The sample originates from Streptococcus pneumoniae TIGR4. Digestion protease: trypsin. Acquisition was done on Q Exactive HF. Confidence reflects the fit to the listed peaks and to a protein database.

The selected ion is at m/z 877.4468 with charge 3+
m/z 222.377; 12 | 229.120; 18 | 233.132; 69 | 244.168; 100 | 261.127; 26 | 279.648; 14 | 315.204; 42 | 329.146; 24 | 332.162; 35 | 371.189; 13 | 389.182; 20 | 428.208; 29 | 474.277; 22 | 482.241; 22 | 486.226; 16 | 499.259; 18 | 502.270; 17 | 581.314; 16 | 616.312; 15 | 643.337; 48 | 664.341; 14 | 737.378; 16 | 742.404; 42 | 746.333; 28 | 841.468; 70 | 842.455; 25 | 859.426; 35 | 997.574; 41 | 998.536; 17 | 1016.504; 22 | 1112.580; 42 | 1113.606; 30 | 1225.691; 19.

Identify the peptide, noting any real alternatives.
M[Oxidation]IAGLEDITEGTASIDGVVVNDVAPK
Confidence: 99%

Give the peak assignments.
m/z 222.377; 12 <?> | 229.120; 18 <?> | 233.132; 69 <a2> | 244.168; 100 <y2> | 261.127; 26 <b2> | 279.648; 14 <?> | 315.204; 42 <y3> | 329.146; 24 <int VND> | 332.162; 35 <b3> | 371.189; 13 <int AGLE> | 389.182; 20 <b4> | 428.208; 29 <?> | 474.277; 22 <?> | 482.241; 22 <?> | 486.226; 16 <?> | 499.259; 18 <?> | 502.270; 17 <b5> | 581.314; 16 <?> | 616.312; 15 <?> | 643.337; 48 <y6> | 664.341; 14 <?> | 737.378; 16 <?> | 742.404; 42 <y7> | 746.333; 28 <b7> | 841.468; 70 <y8> | 842.455; 25 <?> | 859.426; 35 <b8> | 997.574; 41 <y10> | 998.536; 17 <?> | 1016.504; 22 <?> | 1112.580; 42 <y11> | 1113.606; 30 <?> | 1225.691; 19 <y12>.